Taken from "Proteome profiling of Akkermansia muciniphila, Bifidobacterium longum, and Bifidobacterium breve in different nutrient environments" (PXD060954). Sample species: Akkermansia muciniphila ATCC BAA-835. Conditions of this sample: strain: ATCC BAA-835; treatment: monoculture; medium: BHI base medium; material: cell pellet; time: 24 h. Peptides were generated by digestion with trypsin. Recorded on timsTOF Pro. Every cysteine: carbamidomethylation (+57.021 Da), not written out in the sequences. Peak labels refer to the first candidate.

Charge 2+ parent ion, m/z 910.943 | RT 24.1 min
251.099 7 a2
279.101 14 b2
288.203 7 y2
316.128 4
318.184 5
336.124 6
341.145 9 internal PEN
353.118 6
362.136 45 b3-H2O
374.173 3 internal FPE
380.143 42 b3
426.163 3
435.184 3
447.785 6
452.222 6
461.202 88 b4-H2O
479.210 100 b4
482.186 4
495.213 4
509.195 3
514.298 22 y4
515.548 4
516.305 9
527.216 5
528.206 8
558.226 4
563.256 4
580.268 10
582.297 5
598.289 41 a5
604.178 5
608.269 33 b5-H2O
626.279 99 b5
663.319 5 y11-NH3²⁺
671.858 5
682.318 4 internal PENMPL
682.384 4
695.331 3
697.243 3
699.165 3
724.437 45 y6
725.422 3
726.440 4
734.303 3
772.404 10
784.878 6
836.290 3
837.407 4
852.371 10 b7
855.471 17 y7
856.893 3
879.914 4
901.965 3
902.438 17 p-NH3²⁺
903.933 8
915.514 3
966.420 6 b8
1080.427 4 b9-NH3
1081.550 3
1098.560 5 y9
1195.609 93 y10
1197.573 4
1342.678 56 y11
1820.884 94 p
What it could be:
  DYTVFPENMPLPELR (confidence 99%)
Modified residues: none; Elemental formula: C83H125N19O25S; Intensity explained: 82%; Taxon: Akkermansia muciniphila; Order not fixed by the main ion series: D1-Y2, P10-L11, P12-E13, L14-R15